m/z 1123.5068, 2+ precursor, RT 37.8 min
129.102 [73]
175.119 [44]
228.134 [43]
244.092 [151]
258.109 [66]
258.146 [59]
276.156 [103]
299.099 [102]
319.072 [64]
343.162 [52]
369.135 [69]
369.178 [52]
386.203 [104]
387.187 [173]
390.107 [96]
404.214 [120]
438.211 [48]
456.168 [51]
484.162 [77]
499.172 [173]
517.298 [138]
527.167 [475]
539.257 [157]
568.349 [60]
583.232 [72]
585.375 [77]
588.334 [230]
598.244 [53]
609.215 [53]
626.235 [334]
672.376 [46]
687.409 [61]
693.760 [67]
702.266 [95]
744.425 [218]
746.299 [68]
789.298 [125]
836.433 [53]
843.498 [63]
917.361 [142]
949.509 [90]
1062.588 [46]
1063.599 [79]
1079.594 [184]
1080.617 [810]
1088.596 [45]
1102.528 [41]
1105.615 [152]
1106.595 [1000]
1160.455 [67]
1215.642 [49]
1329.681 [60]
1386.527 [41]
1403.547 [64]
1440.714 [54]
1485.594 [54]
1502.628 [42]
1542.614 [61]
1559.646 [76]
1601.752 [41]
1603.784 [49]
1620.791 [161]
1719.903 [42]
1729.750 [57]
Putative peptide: [+43.0058]-DC[+57.0215]AHVYQNENEVGVAIQEK (confident, 99%)
Mods: carbamylation on the N-terminus and carbamidomethylation on C2; Molecular formula: C93H144N28O35S; Calculated monoisotopic mass: 2245.0070 Da; Mass error: -3.5 ppm; Observed mass: 2244.999 Da
Explained peaks:
| m/z | ion |
|---|---|
| 276.156 | y2+ |
| 404.214 | y3+ |
| 517.298 | y4+ |
| 588.334 | y5+ |
| 687.409 | y6+ |
| 744.425 | y7+ |
| 843.498 | y8+ |
| 1215.642 | y11+ |
| 1329.681 | y12+ |
| 1620.791 | y14+ |
| 319.072 | b2+ |
| 390.107 | b3+ |
| 527.167 | b4+ |
| 626.235 | b5+ |
| 789.298 | b6+ |
| 917.361 | b7+ |
| 1160.455 | b9+ |
| 1403.547 | b11+ |
| 702.266 | b11++ |
| 1559.646 | b13+ |
| 1729.750 | b15+ |
| 129.102 | y1-H2O+ |
| 258.146 | y2-H2O+ |
| 386.203 | y3-H2O+ |
| 387.187 | y3-NH3+ |
| 1440.714 | y13-NH3+ |
| 1603.784 | y14-NH3+ |
| 1386.527 | b11-NH3+ |
| 693.760 | b11-NH3++ |
| 1485.594 | b12-NH3+ |
| 1542.614 | b13-NH3+ |
| 499.172 | a4+ |
| 598.244 | a5+ |
| 228.134 | GVA internal |
| 244.092 | NE internal |
| 258.109 | QE internal |
| 343.162 | NEV internal |
| 369.135 | C[+57.0215]AH internal |

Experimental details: The sample under study is from Homo sapiens. Recorded for this sample: clinical group: histologically normal; time: adult; material: monocytes; extract: basic reversed-phase peptide fractionation; method: basic reversed-phase fractionation, LTQ Orbitrap Elite; fraction: 14. Spectra were acquired by HCD fragmentation.